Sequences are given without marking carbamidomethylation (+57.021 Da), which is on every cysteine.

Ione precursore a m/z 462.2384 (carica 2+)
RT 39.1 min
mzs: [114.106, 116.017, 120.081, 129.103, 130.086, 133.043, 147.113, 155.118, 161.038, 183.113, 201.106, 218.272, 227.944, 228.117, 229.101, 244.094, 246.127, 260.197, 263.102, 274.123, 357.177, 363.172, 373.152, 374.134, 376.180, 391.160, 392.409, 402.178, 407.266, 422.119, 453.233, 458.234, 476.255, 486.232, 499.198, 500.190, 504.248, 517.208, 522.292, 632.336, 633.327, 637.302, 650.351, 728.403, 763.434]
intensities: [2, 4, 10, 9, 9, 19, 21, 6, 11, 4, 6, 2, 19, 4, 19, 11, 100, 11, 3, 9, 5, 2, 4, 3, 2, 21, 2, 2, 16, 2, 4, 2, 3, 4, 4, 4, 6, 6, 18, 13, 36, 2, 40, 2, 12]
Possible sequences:
1) CIQDFLK (99%)
Mods: only the fixed ones
Monoisotopic mass: 922.4582 Da
Precursor mass error: +4.3 ppm
Bonds covered: 6 of 6
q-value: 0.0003
Measured neutral mass: 922.462 Da
Stretches of unproven order: none
Explained peaks: 246.127 -> a2, 650.351 -> y5, 633.327 -> y5-17, 391.160 -> internal-QDF, 147.113 -> y1, 133.043 -> a1, 522.292 -> y4, 407.266 -> y3, 632.336 -> y5-18, 763.434 -> y6, 244.094 -> internal-QD, 260.197 -> y2, 120.081 -> immonium F, 129.103 -> y1-18, 274.123 -> b2, 130.086 -> y1-17, 517.208 -> b4, 504.248 -> internal-IQDF, 357.177 -> internal-IQD, 453.233 -> precursor-18^2, 499.198 -> b4-18, 263.102 -> internal-DF, 402.178 -> b3

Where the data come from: The study covers Mus musculus and Heterocephalus glaber. Sample conditions: extract: in-gel tryptic digest. For digestion, trypsin was used. Tandem mass spectra were obtained on Orbitrap Exploris 480 by means of HCD fragmentation.